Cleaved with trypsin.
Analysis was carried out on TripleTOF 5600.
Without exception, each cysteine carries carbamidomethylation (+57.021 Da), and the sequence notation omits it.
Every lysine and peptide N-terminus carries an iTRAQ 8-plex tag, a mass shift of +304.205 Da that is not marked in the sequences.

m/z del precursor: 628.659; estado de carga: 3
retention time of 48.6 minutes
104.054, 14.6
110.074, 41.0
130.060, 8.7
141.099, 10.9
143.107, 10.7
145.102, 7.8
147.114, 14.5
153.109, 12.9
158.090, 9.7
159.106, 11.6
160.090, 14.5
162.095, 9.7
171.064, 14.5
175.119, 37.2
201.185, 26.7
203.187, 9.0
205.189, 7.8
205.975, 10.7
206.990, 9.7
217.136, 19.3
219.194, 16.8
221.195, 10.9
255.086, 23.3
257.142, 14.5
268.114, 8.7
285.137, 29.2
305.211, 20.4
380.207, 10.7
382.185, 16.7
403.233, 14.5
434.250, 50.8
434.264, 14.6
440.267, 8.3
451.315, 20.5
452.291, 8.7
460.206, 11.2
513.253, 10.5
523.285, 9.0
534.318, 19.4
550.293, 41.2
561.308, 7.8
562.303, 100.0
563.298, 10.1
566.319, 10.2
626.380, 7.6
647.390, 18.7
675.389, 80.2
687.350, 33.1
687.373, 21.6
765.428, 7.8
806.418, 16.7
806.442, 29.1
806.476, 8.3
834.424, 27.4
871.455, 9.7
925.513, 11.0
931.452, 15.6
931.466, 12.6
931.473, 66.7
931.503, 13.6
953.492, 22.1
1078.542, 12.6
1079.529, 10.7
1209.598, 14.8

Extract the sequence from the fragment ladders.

The neutral mass of the precursor (m/z 628.659, 3+) is 1882.955 Da.

y series, read from the C-terminus, beginning at water plus a proton (19.018):
y1 175.119: +156.101 = R
y3 403.233: +228.114 = a gap that fits D + L/I, or E + V (order open)
y4 550.293: +147.060 = F
y5 687.350: +137.057 = H
y6 834.424: +147.074 = F
y7 931.473: +97.049 = P
y8 1078.542: +147.069 = F
y9 1209.598: +131.056 = M
Intact peptide (MH+) less the final y ion: 674.36 = a gap of unknown composition

b ladder, starting at 1.007 for a proton, read from the N-terminus:
b1 434.250: +433.243 = E with the terminal +304.21
b2 562.303: +128.053 = Q
b3 675.389: +113.086 = L/I
b4 806.442: +131.053 = M
b5 953.492: +147.050 = F

Together the steps give EQLMFPFHF<gap 228.114>R, with each open stretch written as its mass. I and L are not distinguished.

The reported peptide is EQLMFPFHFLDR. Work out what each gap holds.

- LD: calculated 228.111, observed 228.114
The whole peptide comes to 1882.971 Da, against 1882.955 measured.

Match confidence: 99%
Marked peaks: immonium M 104.054, immonium H 110.074, y1-17 158.090, y1 175.119, cleaved tag 305.211, int PFH 382.185, y3 403.233, b1 434.250, a2 534.318, y4 550.293, b2 562.303, a3 647.390, b3 675.389, y5 687.350, b4 806.442, y6 834.424, y7 931.473, b5 953.492, y8 1078.542, y9 1209.598